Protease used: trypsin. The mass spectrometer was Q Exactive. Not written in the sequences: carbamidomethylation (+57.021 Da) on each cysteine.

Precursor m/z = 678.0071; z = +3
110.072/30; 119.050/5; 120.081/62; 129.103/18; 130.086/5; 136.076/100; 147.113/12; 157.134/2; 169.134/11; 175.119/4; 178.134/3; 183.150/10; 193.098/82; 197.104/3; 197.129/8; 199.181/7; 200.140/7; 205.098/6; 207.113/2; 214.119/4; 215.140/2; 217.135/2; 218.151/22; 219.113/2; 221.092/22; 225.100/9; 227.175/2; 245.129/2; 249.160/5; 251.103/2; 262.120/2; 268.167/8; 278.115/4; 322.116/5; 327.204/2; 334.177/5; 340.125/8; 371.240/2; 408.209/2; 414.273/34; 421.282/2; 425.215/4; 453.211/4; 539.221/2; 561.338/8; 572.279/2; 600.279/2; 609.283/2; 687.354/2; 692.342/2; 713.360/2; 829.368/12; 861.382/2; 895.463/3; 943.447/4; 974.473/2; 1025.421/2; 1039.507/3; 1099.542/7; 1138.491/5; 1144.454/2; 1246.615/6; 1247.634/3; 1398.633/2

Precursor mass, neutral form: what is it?
2030.999 Da = 3 × (m/z − 1.00728).

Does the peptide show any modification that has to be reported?
The answer is no.

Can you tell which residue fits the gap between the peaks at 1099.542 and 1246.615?
A gap of 147.073 fits phenylalanine (F), residue mass 147.068.

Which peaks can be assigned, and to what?
Imm-Y	136.08
a2	193.10
Imm-F	120.08
y4	414.27
Imm-H	110.07
y2	218.15
b2	221.09
y1-H2O	129.10
y1	147.11
internal PV-CO	169.13
internal SH	225.10
internal PV	197.13
internal DSH	340.13
y5	561.34
internal PVA	268.17
internal II-CO	199.18
y2-H2O	200.14
y10	1099.54
y11	1246.62
internal FG	205.10
y1-NH3	130.09
internal DSH-H2O	322.12
b3	334.18
internal YN	278.12
internal IDSH	453.21
b17 2+	943.45
y8	895.46
internal SH-CO	197.10
internal FP	245.13
internal II	227.18
internal NF	262.12
y12 2+	692.34

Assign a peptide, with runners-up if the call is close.
1. GYIIDSHFGFGYNFPVAK (prob. 0.99)
Probably mixed in: VNICTVVGFPLGYNSSSSK/3 at m/z 677.01, with b2 214.12, b3 327.20, y4 408.21, y6 609.28, y8 829.37, y10 1039.51